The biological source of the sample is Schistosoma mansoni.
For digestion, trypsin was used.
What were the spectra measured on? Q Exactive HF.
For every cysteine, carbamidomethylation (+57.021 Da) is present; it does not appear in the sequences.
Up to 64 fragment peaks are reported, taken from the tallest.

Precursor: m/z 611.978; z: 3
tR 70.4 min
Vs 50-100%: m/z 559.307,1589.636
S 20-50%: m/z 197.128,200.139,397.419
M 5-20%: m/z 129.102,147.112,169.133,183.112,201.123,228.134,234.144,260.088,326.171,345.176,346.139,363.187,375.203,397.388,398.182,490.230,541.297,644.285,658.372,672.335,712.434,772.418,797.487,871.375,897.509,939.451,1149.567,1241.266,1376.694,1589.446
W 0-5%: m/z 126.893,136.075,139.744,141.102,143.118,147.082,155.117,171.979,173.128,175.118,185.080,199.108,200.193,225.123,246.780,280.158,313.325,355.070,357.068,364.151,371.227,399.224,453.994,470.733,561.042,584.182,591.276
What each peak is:
* 147.112 = y1 +K
* 234.144 = y2 +S
* 363.187 = y3 +E
* 559.307 = y5 +PV
* 280.158 = y5++
* 658.372 = y6 +V
* 772.418 = y7 +N
* 228.134 = b2 +NL
* 375.203 = b3 +F
* 490.230 = b4 +D
* 591.276 = b5 +T
* 129.102 = y1-H2O
* 345.176 = y3-H2O
* 541.297 = y5-H2O
* 672.335 = b6-H2O
* 200.139 = a2
* 169.133 = int(VP-CO)
* 173.128 = int(TV-CO)
* 183.112 = int(TV-H2O)
* 197.128 = int(VP)
* 201.123 = int(TV)
* 260.088 = int(SGD)
* 326.171 = int(PVE)
* 346.139 = int(FDT-H2O)
* 364.151 = int(FDT)
Possible peptides: {"NLFDTVSGDLNVPVESK": "99%"}
Intensity explained: 59%
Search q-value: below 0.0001
From protein: Uncharacterized protein (C4Q310)
Taxon: Schistosoma mansoni
Precursor neutral mass: 1832.912 Da
Order not fixed by the main ion series: N1-L2, V6-L10, P13-V14